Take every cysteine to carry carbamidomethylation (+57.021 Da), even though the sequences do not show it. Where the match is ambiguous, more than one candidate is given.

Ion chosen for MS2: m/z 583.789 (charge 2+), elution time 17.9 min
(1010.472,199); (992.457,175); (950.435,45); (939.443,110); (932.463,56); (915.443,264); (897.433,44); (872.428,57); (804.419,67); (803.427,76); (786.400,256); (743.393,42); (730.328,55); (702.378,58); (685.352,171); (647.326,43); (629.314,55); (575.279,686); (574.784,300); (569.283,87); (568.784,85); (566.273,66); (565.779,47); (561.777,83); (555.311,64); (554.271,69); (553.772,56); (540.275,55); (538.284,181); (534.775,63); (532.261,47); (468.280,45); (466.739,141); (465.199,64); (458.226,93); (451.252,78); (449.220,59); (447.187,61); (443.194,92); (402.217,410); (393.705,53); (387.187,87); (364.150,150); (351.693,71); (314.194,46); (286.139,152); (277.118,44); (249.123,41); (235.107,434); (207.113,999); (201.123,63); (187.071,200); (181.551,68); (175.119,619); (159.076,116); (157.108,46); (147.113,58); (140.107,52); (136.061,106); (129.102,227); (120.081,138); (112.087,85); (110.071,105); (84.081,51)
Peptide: SFETFSHRR [99%]
Mods: none
Chemical formula: C51H75N17O15
Monoisotopic mass: 1165.5629 Da
Matched intensity: 70%
Source protein: Aldehyde dehydrogenase, dimeric NADP-preferring (ALDH3A1, P30838)
Position in protein: 418-426
Organism: Homo sapiens
Residues the ladder does not order: H7-R8
Explained peaks:
110.071  immonium H
112.087  immonium R-NH3
120.081  immonium F
157.108  y1-H2O
175.119  y1
207.113  a2
235.107  b2
249.123  internal-TF
277.118  internal-FE
314.194  y2-NH3
351.693  y5(2+)
364.150  b3
393.705  y6-NH3(2+)
402.217  y6(2+)
447.187  b4-H2O
451.252  y3-NH3
458.226  y7-NH3(2+)
465.199  b4
466.739  y7(2+)
468.280  y3
538.284  y4-NH3
540.275  y8(2+)
555.311  y4
574.784  prec-H2O(2+)
575.279  prec-NH3(2+)
685.352  y5-NH3
702.378  y5
786.400  y6-NH3
803.427  y6
915.443  y7-NH3
932.463  y7
992.457  b8

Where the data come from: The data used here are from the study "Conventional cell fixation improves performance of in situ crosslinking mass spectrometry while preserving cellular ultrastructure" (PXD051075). Organisms in this study: Escherichia coli and Homo sapiens. The proteins underwent trypsin digestion. The measurements used Orbitrap Eclipse as the mass spectrometer and HCD for fragmentation.